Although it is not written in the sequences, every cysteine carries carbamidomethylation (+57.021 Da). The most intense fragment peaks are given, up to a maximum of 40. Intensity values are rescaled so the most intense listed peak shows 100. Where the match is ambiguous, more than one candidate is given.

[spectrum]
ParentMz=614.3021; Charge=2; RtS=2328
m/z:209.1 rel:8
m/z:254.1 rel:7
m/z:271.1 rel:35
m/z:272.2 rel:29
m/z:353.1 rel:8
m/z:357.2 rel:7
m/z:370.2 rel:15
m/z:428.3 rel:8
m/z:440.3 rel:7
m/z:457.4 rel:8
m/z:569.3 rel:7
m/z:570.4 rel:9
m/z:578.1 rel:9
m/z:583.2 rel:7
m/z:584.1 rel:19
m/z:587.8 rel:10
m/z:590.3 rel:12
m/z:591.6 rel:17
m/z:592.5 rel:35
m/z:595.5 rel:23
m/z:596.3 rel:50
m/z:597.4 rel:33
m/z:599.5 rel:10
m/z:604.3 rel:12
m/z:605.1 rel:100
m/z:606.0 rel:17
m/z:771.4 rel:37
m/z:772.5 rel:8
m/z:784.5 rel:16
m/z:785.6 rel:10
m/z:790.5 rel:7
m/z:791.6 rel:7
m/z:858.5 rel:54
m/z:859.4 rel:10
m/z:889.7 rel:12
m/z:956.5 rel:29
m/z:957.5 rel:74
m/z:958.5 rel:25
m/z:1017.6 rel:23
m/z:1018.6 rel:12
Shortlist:
#1 NGVVSPGETDPR: 0.90
Elemental formula: C50H82N16O20
Calculated monoisotopic mass: 1226.5891 Da
Mass error: +0.4 ppm
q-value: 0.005
Protein: Lipoprotein (MXAN_0962, Q1DDQ0)
Residues: 197-208
Organism: Myxococcus xanthus
Peak labels: 605.1 p-H2O++, 957.5 y9, 858.5 y8, 771.4 y7, 271.1 b3, 956.5 b10, 958.5 y9 13C, 370.2 b4 or y3-NH3, 859.4 y8 13C, 457.4 b5, 772.5 y7 13C, 353.1 b4-NH3, 254.1 b3-NH3, 440.3 b5-NH3

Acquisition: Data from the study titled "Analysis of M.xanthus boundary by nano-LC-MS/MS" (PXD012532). Origin (species): Myxococcus xanthus DK 1622. Sample details: strain: DK1622; material: colony cells from interaction zone; medium: CTT agar (1.5%); pairing: wild type with wild type (non-boundary); genotype: wild type. Protein cleavage by trypsin. Instrument: LTQ Orbitrap Velos, CID. Expect fragment mass errors of up to 0.5 m/z.